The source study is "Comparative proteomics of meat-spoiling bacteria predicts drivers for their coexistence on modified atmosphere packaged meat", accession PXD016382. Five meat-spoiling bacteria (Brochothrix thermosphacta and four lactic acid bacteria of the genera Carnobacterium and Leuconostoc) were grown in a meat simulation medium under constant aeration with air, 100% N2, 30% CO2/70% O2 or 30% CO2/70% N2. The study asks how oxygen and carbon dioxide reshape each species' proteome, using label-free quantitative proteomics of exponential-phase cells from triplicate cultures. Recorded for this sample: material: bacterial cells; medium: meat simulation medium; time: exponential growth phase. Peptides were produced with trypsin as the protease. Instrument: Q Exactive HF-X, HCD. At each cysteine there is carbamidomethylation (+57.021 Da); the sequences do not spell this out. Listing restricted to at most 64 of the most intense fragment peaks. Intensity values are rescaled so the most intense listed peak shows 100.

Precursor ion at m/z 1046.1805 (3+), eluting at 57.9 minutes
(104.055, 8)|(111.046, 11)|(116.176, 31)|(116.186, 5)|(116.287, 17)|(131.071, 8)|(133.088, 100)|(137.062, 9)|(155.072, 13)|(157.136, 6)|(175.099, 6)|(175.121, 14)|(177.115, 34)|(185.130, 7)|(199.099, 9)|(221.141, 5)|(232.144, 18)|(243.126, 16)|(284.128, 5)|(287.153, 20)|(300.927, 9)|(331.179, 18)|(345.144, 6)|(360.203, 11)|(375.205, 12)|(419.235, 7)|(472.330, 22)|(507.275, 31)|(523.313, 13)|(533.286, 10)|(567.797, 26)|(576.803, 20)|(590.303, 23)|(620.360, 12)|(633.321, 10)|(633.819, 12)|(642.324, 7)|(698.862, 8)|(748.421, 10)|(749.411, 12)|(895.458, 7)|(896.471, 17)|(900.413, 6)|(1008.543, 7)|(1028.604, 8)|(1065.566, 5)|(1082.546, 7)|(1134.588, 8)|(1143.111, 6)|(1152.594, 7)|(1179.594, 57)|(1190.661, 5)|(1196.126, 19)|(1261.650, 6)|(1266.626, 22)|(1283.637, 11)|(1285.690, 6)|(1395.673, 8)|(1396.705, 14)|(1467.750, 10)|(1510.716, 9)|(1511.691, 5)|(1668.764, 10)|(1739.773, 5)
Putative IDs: {"AIAAGGHAVM(ox)LGSMLAGTDESPGEFEIFQGR picked at isotope +1": "confident"}
Modified residues: oxidation on M10
Elemental formula: C135H211N37O45S2
Calculated monoisotopic mass: 3134.4801 Da
Matched intensity: 49%
Cleavages seen: 20 of 30
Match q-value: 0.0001
Source protein: Inosine-5'-monophosphate dehydrogenase (guaB, A0AAW9K2J8)
Species: Carnobacterium maltaromaticum
Precursor neutral mass: 3135.520 Da (M+1 peak)
Residues the ladder does not order: A1-I2, A3-V9, G17-D19, G23-E24
Assignments: 175.121 [y1]; 232.144 [y2]; 360.203 [y3]; 507.275 [y4]; 620.360 [y5]; 749.411 [y6]; 375.205 [y6++]; 896.471 [y7]; 1082.546 [y9]; 1179.594 [y10]; 590.303 [y10++]; 1266.626 [y11]; 633.819 [y11++]; 1395.673 [y12]; 1668.764 [y15]; 185.130 [b2]; 748.421 [b9]; 895.458 [b10]; 1008.543 [b11]; 1065.566 [b12]; 533.286 [b12++]; 1152.594 [b13]; 576.803 [b13++]; 1283.637 [b14]; 642.324 [b14++]; 698.862 [b15++]; 1134.588 [b13-H2O]; 567.797 [b13-H2O++]; 633.321 [b14-H2O++]; 157.136 [a2]; 284.128 [int. PGE]; 345.144 [int. AGTD]; 104.055 [imm. M]